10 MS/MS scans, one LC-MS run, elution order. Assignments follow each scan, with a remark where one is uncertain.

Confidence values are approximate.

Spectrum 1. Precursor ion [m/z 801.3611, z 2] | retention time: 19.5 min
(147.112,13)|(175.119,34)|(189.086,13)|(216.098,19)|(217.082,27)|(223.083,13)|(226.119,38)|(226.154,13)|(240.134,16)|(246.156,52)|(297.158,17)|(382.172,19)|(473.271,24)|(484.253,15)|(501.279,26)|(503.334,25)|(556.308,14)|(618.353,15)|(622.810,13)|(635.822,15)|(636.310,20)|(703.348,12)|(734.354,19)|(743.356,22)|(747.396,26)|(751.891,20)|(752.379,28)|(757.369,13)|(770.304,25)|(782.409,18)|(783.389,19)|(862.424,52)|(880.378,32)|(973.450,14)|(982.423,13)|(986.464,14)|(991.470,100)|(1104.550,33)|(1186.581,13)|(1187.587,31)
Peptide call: TNTT(+79.97)IEDEDTKVR
Certainty: medium
Not ruled out: TNT(+79.97)TIEDEDTKVR, very low; T(+79.97)NTTIEDEDTKVR, very low
From protein: Calcium/calmodulin-dependent protein kinase type II subunit alpha (Camk2a, P11798)
Protein positions: 334-346
Ion assignments (top candidate):
mz,ion
175.119,y1
216.098,b2
503.334,y4
618.353,y5
747.396,y6
752.379,precursor-H3PO4 2+
862.424,y7
973.450,y8-H2O
991.470,y8
1104.550,y9
1187.587,y10-H3PO4

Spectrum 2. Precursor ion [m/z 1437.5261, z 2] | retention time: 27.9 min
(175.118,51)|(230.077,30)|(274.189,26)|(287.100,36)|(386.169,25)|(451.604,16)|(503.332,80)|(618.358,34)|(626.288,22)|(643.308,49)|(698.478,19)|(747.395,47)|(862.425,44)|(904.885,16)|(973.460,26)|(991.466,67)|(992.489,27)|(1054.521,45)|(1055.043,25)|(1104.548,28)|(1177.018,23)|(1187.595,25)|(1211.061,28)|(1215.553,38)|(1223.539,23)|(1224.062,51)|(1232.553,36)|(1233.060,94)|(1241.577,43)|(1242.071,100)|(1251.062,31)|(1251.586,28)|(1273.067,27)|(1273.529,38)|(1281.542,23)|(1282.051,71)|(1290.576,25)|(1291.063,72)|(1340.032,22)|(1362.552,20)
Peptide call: NDGVKES(+79.97)S(+79.97)ES(+79.97)TNTT(+79.97)IEDEDTKVR
Certainty: very low
Not ruled out: NDGVKES(+79.97)S(+79.97)ESTNT(+79.97)T(+79.97)IEDEDTKVR, very low; NDGVKES(+79.97)SES(+79.97)TNT(+79.97)T(+79.97)IEDEDTKVR, very low; NDGVKES(+79.97)S(+79.97)EST(+79.97)NTT(+79.97)IEDEDTKVR, very low
Ion assignments (top candidate):
mz,ion
175.118,y1
230.077,b2
274.189,y2
287.100,b3
386.169,b4
503.332,y4
618.358,y5
626.288,b6-NH3
643.308,b6
747.395,y6
862.425,y7
973.460,y8-H2O
991.466,y8
1104.548,y9
1187.595,y10-H3PO4

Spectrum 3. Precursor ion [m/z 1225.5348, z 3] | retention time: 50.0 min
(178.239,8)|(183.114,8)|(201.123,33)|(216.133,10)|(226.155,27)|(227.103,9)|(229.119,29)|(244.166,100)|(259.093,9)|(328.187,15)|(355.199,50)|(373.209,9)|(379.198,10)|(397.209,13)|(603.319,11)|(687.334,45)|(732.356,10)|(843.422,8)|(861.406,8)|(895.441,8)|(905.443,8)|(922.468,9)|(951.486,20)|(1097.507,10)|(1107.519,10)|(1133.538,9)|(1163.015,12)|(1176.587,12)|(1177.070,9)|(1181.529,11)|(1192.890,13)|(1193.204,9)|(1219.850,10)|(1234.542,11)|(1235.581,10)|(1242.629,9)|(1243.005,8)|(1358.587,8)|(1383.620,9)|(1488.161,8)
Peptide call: EVVSYS(+79.97)KETQTPLATHQSEEDEEDEEMVEPK selected as M+1
Certainty: very low
Not ruled out: EVVS(+79.97)YSKETQTPLATHQSEEDEEDEEMVEPK selected as M+1, very low; EVVSYSKETQTPLATHQS(+79.97)EEDEEDEEMVEPK selected as M+1, very low; EVVSY(+79.97)SKETQTPLATHQSEEDEEDEEMVEPK selected as M+1, very low
Ion assignments (top candidate):
mz,ion
201.123,a2
226.155,y2-H2O
227.103,int(EP)
229.119,b2
244.166,y2
259.093,int(EE)
328.187,b3
355.199,y3-H2O
373.209,y3
397.209,b4-H2O
603.319,y5
732.356,y6
861.406,y7
1133.538,b10-H3PO4
1163.015,b20 2+

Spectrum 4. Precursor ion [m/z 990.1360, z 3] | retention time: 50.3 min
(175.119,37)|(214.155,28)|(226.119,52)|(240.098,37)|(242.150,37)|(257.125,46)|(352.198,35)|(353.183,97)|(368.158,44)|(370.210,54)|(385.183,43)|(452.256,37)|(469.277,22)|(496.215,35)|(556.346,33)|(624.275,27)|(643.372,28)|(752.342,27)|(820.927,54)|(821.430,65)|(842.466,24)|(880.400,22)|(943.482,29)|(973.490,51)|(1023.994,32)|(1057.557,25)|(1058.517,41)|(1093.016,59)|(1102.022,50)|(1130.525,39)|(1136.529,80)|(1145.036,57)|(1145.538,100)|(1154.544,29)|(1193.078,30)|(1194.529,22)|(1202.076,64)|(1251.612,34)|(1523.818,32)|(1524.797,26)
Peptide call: QQQQQQQQQQQQQQQHSAVLAVSPS(+79.97)
Certainty: very low
Not ruled out: QQQQQQQQQQQQQQQHSAVLAVS(+79.97)PS, very low; QQQQQQQQQQQQQQQHS(+79.97)AVLAVSPS, very low
Ion assignments (top candidate):
mz,ion
240.098,b2-NH3
257.125,b2
368.158,b3-NH3
385.183,b3
496.215,b4-NH3
624.275,b5-NH3
752.342,b6-NH3
880.400,b7-NH3
1136.529,b9-NH3

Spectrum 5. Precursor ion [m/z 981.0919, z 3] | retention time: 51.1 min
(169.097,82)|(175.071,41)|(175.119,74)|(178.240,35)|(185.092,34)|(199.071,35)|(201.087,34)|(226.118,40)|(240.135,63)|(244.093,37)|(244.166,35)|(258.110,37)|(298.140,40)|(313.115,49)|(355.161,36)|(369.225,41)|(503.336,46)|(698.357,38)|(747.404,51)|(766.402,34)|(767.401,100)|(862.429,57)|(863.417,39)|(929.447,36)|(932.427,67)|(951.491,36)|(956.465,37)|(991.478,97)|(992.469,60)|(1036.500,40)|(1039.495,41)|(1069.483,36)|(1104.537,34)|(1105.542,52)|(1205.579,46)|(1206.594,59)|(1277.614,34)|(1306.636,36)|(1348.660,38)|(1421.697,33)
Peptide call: SSS(+79.97)SVQLMESSESTN(+0.98)TTIEDEDTKVR
Certainty: low
Not ruled out: SSSSVQLMESSES(+79.97)TNTTIEDEDTKVR selected as M+1, very low; SSSSVQLMESS(+79.97)ESTNTTIEDEDTKVR selected as M+1, very low; SSSSVQLMES(+79.97)SESTNTTIEDEDTKVR selected as M+1, very low
Ion assignments (top candidate):
mz,ion
175.071,b2
175.119,y1
244.093,b3-H3PO4
503.336,y4
747.404,y6
862.429,y7
991.478,y8
1104.537,y9
1205.579,y10
1306.636,y11
1421.697,y12

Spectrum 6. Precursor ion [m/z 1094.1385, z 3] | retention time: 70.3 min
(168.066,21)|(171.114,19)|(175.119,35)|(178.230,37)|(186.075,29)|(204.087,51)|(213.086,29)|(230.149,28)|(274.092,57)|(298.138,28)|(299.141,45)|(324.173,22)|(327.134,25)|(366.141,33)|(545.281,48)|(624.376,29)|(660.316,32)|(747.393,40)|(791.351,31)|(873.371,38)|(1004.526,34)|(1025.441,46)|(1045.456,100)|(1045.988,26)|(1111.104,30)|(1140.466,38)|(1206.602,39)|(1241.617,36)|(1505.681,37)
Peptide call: TTTKPFIS(+79.97)ITAQSSTES(+79.97)AQDAYMDGQGQR selected as M+1
Certainty: very low
Not ruled out: TT(+79.97)TKPFISITAQSSTES(+79.97)AQDAYMDGQGQR selected as M+1, very low; TTT(+79.97)KPFISITAQSSTES(+79.97)AQDAYMDGQGQR selected as M+1, very low; TTTKPFIS(+79.97)ITAQSS(+79.97)TESAQDAYMDGQGQR selected as M+1, very low
Ion assignments (top candidate):
mz,ion
175.119,y1
545.281,y5
660.316,y6
791.351,y7
1025.441,y9
1140.466,y10
1241.617,b11

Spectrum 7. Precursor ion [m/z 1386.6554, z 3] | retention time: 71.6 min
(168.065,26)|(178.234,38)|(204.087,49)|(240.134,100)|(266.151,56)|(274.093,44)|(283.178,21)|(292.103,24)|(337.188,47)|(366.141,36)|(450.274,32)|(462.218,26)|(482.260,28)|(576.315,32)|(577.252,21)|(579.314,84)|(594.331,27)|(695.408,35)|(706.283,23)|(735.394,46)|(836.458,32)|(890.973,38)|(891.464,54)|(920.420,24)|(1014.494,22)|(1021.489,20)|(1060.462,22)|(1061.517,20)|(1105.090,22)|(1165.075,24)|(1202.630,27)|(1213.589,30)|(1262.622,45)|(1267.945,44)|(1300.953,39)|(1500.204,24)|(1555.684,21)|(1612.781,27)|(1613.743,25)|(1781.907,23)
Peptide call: GSLPPAALEPQTTVIHN(+0.98)PVDGIKES(+79.97)SDSTNTTIEDEDAK
Certainty: very low
Not ruled out: GSLPPAALEPQTTVIHNPVDGIKESSDS(+79.97)TNTTIEDEDAK selected as M+1, very low; GSLPPAALEPQTTVIHNPVDGIKESS(+79.97)DSTNTTIEDEDAK selected as M+1, very low; GSLPPAALEPQTTVIHNPVDGIKESSDST(+79.97)NTTIEDEDAK selected as M+1, very low
Ion assignments (top candidate):
mz,ion
240.134,b3-H2O
266.151,int(PPA)
337.188,b4-H2O
450.274,int(PPAAL)
462.218,y4
576.315,b7-H2O
577.252,y5
594.331,b7
836.458,b9
920.420,y8
1021.489,y9
1060.462,y19 2+
1105.090,b22 2+
1300.953,y36 3+
1500.204,y28-H3PO4 2+
1612.781,y30-H3PO4 2+

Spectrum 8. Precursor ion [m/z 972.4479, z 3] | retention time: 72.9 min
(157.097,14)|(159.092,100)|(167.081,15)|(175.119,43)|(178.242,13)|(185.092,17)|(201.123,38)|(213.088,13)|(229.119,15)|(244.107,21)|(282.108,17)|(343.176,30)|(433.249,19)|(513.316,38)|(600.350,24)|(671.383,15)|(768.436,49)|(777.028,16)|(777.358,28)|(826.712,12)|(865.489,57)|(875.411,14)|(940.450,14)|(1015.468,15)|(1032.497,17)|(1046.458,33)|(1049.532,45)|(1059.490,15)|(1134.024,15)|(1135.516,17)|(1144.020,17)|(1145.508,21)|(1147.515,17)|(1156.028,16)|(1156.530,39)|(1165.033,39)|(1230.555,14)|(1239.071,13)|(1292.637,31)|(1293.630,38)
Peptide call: EVSPYFKN(+0.98)SAGGTSVGWDS(+79.97)PPASPLQR
Certainty: medium
Not ruled out: EVSPYFKNSAGGTSVGWDS(+79.97)PPASPLQR selected as M+1, very low
From protein: Alpha-1-syntrophin (Snta1, Q61234)
Protein positions: 165-191
Ion assignments (top candidate):
mz,ion
157.097,int(VG)
159.092,immonium W
167.081,int(SP-H2O)
175.119,y1
185.092,int(SP)
201.123,a2
229.119,b2
244.107,int(GW)
343.176,int(VGW)
433.249,y8 2+
513.316,y4
600.350,y5
671.383,y6
768.436,y7
865.489,y8
1015.468,y9-NH3
1032.497,y9
1049.532,y10-H3PO4
1147.515,y10
1292.637,y12-H3PO4
1293.630,y12-H3PO4 13C

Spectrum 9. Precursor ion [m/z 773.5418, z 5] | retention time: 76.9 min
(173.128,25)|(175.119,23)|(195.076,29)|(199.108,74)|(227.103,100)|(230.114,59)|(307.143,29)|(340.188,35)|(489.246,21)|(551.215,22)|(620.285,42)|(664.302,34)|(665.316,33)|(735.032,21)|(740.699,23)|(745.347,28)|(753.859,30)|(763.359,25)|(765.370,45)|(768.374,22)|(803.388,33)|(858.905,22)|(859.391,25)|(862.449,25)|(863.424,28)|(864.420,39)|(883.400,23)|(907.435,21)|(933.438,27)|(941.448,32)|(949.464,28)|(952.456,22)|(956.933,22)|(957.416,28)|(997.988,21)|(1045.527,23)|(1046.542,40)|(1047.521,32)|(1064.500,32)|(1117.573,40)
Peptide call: TQSIYDDKNHRESNS(+79.97)NQC(+57.02)VYAAHN(+0.98)SVVIDEC(+57.02)K selected as M+1
Certainty: low
Not ruled out: TQS(+79.97)IYDDKNHRESNSNQC(+57.02)VYAAHNSVVIDEC(+57.02)K selected as M+2, very low; TQSIY(+79.97)DDKNHRESNSNQC(+57.02)VYAAHNSVVIDEC(+57.02)K selected as M+2, very low; TQSIYDDKNHRESNSNQC(+57.02)VY(+79.97)AAHNSVVIDEC(+57.02)K selected as M+2, very low
Ion assignments (top candidate):
mz,ion
230.114,b2
307.143,y2
551.215,y4
664.302,y5
745.347,y6-H2O
753.859,y13 2+
763.359,y6
803.388,y14 2+
862.449,y7
883.400,y15 2+
933.438,b8-H2O
949.464,y8
1064.500,y9

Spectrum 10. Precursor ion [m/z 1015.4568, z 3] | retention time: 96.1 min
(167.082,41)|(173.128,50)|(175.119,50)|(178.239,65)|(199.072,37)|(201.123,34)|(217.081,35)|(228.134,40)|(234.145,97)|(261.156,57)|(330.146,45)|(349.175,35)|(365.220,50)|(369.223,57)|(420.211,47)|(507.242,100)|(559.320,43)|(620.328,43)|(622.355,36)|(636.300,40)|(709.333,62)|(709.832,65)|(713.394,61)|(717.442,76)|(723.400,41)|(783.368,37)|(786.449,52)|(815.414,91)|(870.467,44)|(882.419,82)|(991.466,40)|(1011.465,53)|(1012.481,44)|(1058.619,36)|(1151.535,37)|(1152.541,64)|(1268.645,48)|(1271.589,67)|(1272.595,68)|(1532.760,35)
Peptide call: VLS(+79.97)PLRS(+79.97)PPLLGSES(+79.97)PYEDFLSADSK
Certainty: low
Not ruled out: VLS(+79.97)PLRS(+79.97)PPLLGS(+79.97)ESPYEDFLSADSK, very low
Ion assignments (top candidate):
mz,ion
234.145,y2
349.175,y3
420.211,y4
507.242,y5
620.328,y6
636.300,y11 2+
815.414,b7-H3PO4
882.419,y8
1011.465,y9
1271.589,y11
1272.595,y11 13C

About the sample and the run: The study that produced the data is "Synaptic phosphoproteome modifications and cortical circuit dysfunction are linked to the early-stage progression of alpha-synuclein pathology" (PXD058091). Organism: Mus musculus. Experimental condition: strain: C57; material: sensorimotor cortex homogenate; treatment: monomeric alpha-synuclein (control); time: 3 months post-injection; extract: phosphopeptide enrichment (PolyMAC). The peptides result from digestion with trypsin. Spectra from Orbitrap Fusion Lumos, fragmentation method HCD.